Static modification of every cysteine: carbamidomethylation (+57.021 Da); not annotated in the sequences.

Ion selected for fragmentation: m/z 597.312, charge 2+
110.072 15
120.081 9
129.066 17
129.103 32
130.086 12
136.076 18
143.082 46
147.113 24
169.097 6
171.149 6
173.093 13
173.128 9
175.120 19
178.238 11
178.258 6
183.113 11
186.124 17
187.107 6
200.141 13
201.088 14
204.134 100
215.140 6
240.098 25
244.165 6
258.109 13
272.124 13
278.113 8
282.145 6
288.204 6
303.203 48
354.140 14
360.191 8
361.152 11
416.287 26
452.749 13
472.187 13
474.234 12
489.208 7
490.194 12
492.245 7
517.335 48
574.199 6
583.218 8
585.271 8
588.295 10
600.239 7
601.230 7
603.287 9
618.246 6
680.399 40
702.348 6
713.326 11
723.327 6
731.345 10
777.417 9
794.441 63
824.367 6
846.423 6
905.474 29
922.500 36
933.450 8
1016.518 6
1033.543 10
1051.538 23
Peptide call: AAEQNYTLVGK
Probability correct: 99%
Modified residues: none; Calculated mass: 1192.6088 Da; Intensity explained: 67%; Cleavages seen: 9 of 10; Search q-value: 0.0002; Neutral mass: 1192.609 Da
Fragment annotation: 129.103 is y1-H2O, 130.086 is y1-NH3, 136.076 is imm. Y, 143.082 is b2, 147.113 is y1, 173.093 is internal AE-CO, 186.124 is y2-H2O, 187.107 is y2-NH3, 201.088 is internal AE, 204.134 is y2, 215.140 is internal TL, 240.098 is internal EQ-H2O, 258.109 is internal EQ, 272.124 is b3, 278.113 is internal NY, 303.203 is y3, 416.287 is y4, 452.749 is y8-H2O²⁺, 492.245 is internal NYTL, 517.335 is y5, 680.399 is y6, 777.417 is y7-NH3, 794.441 is y7, 905.474 is y8-NH3, 922.500 is y8, 1051.538 is y9

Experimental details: Sample: Moorella thermoacetica ATCC 39073. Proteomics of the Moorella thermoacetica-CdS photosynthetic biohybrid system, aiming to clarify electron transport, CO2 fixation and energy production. Digestion: trypsin. How were the spectra acquired? On Orbitrap Fusion Lumos, using HCD.